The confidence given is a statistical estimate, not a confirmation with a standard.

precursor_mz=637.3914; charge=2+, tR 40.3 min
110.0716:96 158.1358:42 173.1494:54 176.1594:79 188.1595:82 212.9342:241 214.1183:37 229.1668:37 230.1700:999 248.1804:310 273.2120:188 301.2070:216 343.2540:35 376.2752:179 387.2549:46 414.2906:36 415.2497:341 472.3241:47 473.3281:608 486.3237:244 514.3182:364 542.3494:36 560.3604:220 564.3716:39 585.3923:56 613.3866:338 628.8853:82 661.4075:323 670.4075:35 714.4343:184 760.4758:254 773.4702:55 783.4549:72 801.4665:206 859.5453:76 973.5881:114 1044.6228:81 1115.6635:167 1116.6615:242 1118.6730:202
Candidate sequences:
1. [TMT6plex]-ANVVTSPK[TMT6plex]	99%
Molecular formula: C51[13C]8H102N12[15N]2O16; Calculated monoisotopic mass: 1272.7807 Da; Precursor error: -9.8 ppm; Intensity explained: 74%; Cleavages seen: 7 of 7; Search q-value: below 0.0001; Protein: calcium/calmodulin-dependent protein kinase (CAMK2D, A0A3Q2HPA6); Observed mass: 1272.768 Da; Order taken from the database: none
What each peak is: 214.1183 = internal-NV; 230.1700 = tag ion; 273.2120 = a1; 301.2070 = b1; 376.2752 = y1; 387.2549 = a2; 415.2497 = b2; 473.3281 = y2; 486.3237 = a3; 514.3182 = b3; 542.3494 = y3-H2O; 560.3604 = y3; 585.3923 = a4; 613.3866 = b4; 628.8853 = parent-NH3²⁺; 661.4075 = y4; 714.4343 = b5; 760.4758 = y5; 773.4702 = a6; 783.4549 = b6-H2O; 801.4665 = b6; 859.5453 = y6; 973.5881 = y7

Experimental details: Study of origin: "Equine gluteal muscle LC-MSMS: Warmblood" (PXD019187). The sample was prepared from Equus caballus. Recorded for this sample: strain: Warmblood; material: gluteus medius muscle; mixed groups: myofibrillar myopathy and control horses in one TMT10 set; extract: RIPA buffer protein extract, tryptic peptides. Enzyme: trypsin. Spectra from Q Exactive HF.